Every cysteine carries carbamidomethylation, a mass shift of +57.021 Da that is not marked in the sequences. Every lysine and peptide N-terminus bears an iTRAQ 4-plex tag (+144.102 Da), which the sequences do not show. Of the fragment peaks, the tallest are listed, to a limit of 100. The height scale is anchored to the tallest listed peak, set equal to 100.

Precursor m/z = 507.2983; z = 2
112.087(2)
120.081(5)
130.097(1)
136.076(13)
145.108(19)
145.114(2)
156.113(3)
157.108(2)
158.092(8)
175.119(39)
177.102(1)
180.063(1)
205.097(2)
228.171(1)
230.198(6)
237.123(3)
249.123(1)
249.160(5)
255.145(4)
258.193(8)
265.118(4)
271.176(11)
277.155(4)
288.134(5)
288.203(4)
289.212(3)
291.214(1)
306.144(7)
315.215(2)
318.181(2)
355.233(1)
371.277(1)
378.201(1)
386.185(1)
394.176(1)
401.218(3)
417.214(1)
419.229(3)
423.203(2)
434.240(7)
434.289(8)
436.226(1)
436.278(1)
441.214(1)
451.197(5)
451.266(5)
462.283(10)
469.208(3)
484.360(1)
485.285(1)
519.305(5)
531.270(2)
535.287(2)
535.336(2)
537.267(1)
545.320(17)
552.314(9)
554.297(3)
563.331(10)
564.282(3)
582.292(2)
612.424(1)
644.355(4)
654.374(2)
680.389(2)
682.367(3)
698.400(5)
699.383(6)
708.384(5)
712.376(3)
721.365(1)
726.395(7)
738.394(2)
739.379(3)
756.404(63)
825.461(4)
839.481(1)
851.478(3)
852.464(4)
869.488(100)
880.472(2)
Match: LGFTYLR 0.99
Modified residues: only the fixed ones
Theoretical neutral mass: 1012.5828 Da
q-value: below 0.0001
Explained peaks:
m/z 175.119: y1
m/z 288.203: y2
m/z 451.266: y3
m/z 552.314: y4
m/z 699.383: y5
m/z 756.404: y6
m/z 258.193: b1
m/z 315.215: b2
m/z 462.283: b3
m/z 563.331: b4
m/z 726.395: b5
m/z 839.481: b6
m/z 157.108: y1-H2O
m/z 158.092: y1-NH3
m/z 271.176: y2-NH3
m/z 434.240: y3-NH3
m/z 535.287: y4-NH3
m/z 738.394: y6-H2O
m/z 739.379: y6-NH3
m/z 545.320: b4-H2O
m/z 708.384: b5-H2O
m/z 230.198: a1
m/z 434.289: a3
m/z 535.336: a4
m/z 698.400: a5
m/z 177.102: internal-GF-CO
m/z 205.097: internal-GF
m/z 237.123: internal-TY-CO
m/z 249.123: internal-FT
m/z 249.160: internal-YL-CO
m/z 265.118: internal-TY
m/z 277.155: internal-YL
m/z 288.134: internal-GFT-H2O
m/z 306.144: internal-GFT
m/z 378.201: internal-TYL
m/z 469.208: internal-GFTY
m/z 112.087: immonium R-NH3
m/z 120.081: immonium F
m/z 136.076: immonium Y
m/z 145.108: cleaved tag

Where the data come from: The analysed material came from Mus musculus. Recorded for this sample: material: sperm; itraq mix: Cmtm4 knockout and wild type. Proteins were proteolysed with trypsin. The spectra were recorded on Q Exactive.